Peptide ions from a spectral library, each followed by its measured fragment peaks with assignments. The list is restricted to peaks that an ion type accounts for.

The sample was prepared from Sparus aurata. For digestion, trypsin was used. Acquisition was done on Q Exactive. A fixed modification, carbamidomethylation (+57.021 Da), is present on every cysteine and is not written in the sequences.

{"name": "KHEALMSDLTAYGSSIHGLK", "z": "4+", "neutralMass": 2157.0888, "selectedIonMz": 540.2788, "m_z": [266.159,317.216,355.684,399.724,454.274,456.713,466.238,481.255,567.355,579.321,654.390,710.359,741.421,798.437,912.420,961.504,1032.540,1133.584], "y": [1726,3017,1208,1990,4268,2861,1129,3837,1124,3705,2074,1631,3424,10000,4114,6714,2963,1329], "ann": ["b2","y3","b6++","y8++","y4","b8++","b4","y9++","y5","b5","y6","b6","y7","y8","b8","y9","y10","y11"]}
P(correct): 99%

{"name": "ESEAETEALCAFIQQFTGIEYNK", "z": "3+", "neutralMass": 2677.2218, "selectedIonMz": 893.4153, "m_z": [185.127,199.070,201.085,217.080,242.148,261.155,302.132,328.111,379.140,399.148,424.216,528.190,546.201,553.256,605.795,723.360,824.406,829.317,847.329,971.474,1082.506,1099.529,1191.478,1210.564,1227.596,1340.679,1487.734], "y": [2540,3443,6281,3385,4185,6577,4341,3955,2685,4248,5383,3237,2482,8377,2633,7964,7764,3237,2683,10000,4604,6886,3570,6248,8410,3162,3066], "ann": ["int(AL)","b2-H2O","int(EA)","b2","int(IQ)","y2","int(AET)","b3-H2O","int(CAF)","b4-H2O","y3","b5-H2O","b5","y4","y10-NH3++","y6","y7","b8-H2O","b8","y8","y9-NH3","y9","b11","y10-NH3","y10","y11","y12"]}
P(correct): 99%